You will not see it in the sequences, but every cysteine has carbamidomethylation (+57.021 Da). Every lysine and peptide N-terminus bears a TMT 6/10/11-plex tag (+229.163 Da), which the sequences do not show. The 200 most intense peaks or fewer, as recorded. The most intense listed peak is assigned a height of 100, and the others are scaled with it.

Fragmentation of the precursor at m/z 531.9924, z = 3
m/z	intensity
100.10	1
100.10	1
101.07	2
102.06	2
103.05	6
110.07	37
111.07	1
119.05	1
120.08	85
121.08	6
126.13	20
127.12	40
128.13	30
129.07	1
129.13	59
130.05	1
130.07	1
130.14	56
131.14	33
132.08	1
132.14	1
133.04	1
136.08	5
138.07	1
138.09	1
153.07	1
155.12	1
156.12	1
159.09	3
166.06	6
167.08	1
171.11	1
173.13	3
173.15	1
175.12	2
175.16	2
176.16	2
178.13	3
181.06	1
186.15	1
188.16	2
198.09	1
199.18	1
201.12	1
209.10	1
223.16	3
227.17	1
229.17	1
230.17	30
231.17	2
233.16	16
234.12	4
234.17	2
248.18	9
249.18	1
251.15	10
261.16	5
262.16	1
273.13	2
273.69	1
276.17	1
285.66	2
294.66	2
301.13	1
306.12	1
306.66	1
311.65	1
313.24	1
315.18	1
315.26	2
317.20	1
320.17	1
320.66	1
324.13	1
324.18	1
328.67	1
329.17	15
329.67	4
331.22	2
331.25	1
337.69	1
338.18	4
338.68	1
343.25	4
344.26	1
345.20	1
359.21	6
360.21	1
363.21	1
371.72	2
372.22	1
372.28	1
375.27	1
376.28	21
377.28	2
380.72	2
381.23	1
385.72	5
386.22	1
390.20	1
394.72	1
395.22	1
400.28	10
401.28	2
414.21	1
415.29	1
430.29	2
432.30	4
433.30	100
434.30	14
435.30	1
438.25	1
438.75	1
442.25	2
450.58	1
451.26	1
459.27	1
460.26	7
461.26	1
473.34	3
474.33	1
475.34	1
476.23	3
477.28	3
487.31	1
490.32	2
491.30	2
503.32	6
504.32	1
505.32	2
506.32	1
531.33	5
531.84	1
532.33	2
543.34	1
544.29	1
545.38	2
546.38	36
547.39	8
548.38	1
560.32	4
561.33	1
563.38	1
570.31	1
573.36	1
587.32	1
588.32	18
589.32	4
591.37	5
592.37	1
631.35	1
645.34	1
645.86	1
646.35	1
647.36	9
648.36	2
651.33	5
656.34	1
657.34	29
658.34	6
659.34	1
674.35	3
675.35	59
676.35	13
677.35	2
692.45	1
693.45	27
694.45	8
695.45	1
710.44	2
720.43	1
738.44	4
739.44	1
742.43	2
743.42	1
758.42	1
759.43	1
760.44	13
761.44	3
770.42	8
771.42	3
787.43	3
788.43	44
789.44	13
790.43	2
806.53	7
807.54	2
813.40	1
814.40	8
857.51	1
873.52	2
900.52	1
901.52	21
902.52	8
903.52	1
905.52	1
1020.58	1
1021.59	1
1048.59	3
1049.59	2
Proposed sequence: ETQSIIFLGK (99%)
Monoisotopic mass: 1592.9543 Da; Precursor mass error: +0.6 ppm; Order not shown by the fragments: none
Marked peaks:
101.07 → Q immonium
102.06 → E immonium
120.08 → F immonium
121.08 → F immonium 13C
126.13 → reporter ion
127.12 → reporter ion
128.13 → reporter ion
129.13 → reporter ion
130.14 → reporter ion
131.14 → reporter ion
132.14 → reporter ion 13C
171.11 → internal-LG
173.13 → internal-SI-CO
199.18 → internal-II-CO
201.12 → internal-SI
227.17 → internal-II
230.17 → cleaved tag
231.17 → cleaved tag 13C
233.16 → internal-IF-CO
234.17 → internal-IF-CO 13C
261.16 → internal-IF
262.16 → internal-IF 13C
273.69 → y3²⁺
331.22 → a1
359.21 → b1
360.21 → b1 13C
376.28 → y1
377.28 → y1 13C
415.29 → y2-H2O
433.30 → y2
434.30 → y2 13C
442.25 → b2-H2O
460.26 → b2
461.26 → b2 13C
546.38 → y3
547.39 → y3 13C
560.32 → a3
561.33 → a3 13C
570.31 → b3-H2O
588.32 → b3
589.32 → b3 13C
647.36 → a4
648.36 → a4 13C
657.34 → b4-H2O
658.34 → b4-H2O 13C
659.34 → b4-H2O 13C2
675.35 → b4
676.35 → b4 13C
677.35 → b4 13C2
693.45 → y4
694.45 → y4 13C
695.45 → y4 13C2
760.44 → a5
761.44 → a5 13C
770.42 → b5-H2O
771.42 → b5-H2O 13C
788.43 → b5
789.44 → b5 13C
790.43 → b5 13C2
806.53 → y5
807.54 → y5 13C
873.52 → a6
901.52 → b6
902.52 → b6 13C
903.52 → b6 13C2
1020.58 → a7
1021.59 → a7 13C
1048.59 → b7
1049.59 → b7 13C

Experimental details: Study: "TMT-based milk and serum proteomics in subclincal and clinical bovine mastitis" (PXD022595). Sampled organism(s): Bos taurus. Naturally occurring bovine mastitis was studied by quantifying milk and serum proteome changes in healthy cows, cows with subclinical mastitis and cows with clinical mastitis. Samples from individual cows were TMT sixplex labelled together with a pooled internal standard and analysed by shotgun LC-MS/MS; these runs are the serum sets. The sample: material: serum. The protease here was trypsin. The spectra were recorded on Q Exactive.